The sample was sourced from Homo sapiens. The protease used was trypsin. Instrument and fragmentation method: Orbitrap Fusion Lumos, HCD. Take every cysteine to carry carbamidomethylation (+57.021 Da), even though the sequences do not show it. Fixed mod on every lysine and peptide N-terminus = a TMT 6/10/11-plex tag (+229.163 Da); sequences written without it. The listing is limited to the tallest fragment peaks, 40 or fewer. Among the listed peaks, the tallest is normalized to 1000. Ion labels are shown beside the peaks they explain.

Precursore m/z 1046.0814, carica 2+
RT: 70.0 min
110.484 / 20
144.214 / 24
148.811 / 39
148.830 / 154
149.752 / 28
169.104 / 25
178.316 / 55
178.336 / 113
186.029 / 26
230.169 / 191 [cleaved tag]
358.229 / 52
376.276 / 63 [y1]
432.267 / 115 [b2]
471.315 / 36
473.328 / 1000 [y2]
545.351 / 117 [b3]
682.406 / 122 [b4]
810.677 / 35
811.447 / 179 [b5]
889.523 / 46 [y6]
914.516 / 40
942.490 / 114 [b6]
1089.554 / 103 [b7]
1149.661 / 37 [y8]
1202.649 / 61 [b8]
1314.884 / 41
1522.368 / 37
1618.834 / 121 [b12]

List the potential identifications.
1. TTIHEMFLSTLDPK (confidence 99%)

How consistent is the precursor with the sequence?
The mass error is -0.2 ppm, as the calculated m/z is 1046.0817.

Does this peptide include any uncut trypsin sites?
Count: 0.

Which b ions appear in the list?
b2, b3, b4, b5, b6, b7, b8 and b12.